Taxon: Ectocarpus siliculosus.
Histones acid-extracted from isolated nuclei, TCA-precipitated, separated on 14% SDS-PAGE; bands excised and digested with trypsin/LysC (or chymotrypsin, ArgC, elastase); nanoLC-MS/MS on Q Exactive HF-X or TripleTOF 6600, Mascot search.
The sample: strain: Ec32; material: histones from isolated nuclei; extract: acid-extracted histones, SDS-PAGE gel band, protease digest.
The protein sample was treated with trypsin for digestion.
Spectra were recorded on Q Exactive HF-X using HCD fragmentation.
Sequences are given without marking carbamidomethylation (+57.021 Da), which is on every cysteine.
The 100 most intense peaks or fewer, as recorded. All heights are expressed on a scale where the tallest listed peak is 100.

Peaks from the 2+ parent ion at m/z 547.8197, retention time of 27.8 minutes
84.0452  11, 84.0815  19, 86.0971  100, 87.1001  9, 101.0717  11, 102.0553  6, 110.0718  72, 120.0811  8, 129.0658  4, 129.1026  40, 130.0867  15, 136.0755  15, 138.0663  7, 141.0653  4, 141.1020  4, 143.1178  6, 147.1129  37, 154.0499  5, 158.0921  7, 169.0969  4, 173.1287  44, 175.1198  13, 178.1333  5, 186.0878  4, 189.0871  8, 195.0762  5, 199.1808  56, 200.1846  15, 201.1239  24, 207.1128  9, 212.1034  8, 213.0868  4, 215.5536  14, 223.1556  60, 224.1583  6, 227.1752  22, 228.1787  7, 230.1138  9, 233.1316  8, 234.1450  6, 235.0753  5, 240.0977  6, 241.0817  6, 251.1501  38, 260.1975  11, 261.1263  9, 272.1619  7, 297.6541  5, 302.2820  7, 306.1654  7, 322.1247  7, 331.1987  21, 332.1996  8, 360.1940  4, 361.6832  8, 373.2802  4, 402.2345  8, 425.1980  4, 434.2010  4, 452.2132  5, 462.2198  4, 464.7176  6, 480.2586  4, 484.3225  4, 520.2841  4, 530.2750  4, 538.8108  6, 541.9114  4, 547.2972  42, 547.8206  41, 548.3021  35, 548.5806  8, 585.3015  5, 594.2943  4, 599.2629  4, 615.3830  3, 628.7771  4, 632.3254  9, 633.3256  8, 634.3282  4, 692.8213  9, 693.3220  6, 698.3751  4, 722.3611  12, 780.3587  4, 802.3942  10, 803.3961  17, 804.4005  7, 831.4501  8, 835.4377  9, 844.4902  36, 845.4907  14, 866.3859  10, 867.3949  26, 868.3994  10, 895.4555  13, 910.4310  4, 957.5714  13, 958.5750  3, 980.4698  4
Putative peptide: HITQNQLLK (99%)
Calculated monoisotopic mass: 1093.6244 Da; Bond coverage: 7 of 8; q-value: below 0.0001; From protein: Uncharacterized protein (Esi_0013_0050, D8LE73); Precursor neutral mass: 1093.625 Da
What each peak is: 147.1129 [y1+], 260.1975 [y2+], 373.2802 [y3+], 615.3830 [y5+], 844.4902 [y7+], 957.5714 [y8+], 251.1501 [b2+], 480.2586 [b4+], 594.2943 [b5+], 297.6541 [b5++], 722.3611 [b6+], 361.6832 [b6++], 835.4377 [b7+], 129.1026 [y1-H2O+], 130.0867 [y1-NH3+], 223.1556 [a2+], 538.8108 [precursor-H2O++], 547.8206 [precursor++], 84.0452 [Imm-Q-NH3], 84.0815 [Imm-K-NH3], 86.0971 [Imm-L/I], 101.0717 [Imm-Q], 110.0718 [Imm-H], 87.1001 [Imm-L/I isotope], 224.1583 [a2+ isotope], 845.4907 [y7+ isotope], 958.5750 [y8+ isotope]